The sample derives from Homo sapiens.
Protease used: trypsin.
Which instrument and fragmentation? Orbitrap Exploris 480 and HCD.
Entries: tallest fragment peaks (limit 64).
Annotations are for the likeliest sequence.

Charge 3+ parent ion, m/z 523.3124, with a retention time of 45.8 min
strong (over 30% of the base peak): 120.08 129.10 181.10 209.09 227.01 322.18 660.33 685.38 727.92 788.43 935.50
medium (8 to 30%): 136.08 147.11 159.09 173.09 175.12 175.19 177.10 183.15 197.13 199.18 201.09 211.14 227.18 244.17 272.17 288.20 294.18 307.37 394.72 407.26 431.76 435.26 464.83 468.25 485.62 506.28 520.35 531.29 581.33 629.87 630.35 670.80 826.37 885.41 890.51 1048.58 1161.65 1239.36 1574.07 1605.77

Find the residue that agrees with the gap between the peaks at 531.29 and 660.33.
That is a gap of 129.04, so it matches glutamate (E) (residue mass 129.04).

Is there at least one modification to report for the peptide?
Yes, it has dehydration on T3.

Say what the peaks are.
y1 (175.12); y2 (288.20); y4 (531.29); y5 (660.33); y6 (788.43); y6²⁺ (394.72); y7 (935.50); y7²⁺ (468.25); y8 (1048.58); y9 (1161.65); y9²⁺ (581.33); y10²⁺ (629.87); y12²⁺ (727.92); b2 (227.18); b4 (407.26); b5 (520.35); a2 (199.18); T[-18.0106]P internal (181.10); PI-CO internal (183.15); LT[-18.0106] internal (197.13); PI internal (211.14); LT[-18.0106]P internal (294.18); F immonium (120.08)

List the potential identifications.
* ILT[-18.0106]PIIFKEENLR: 90%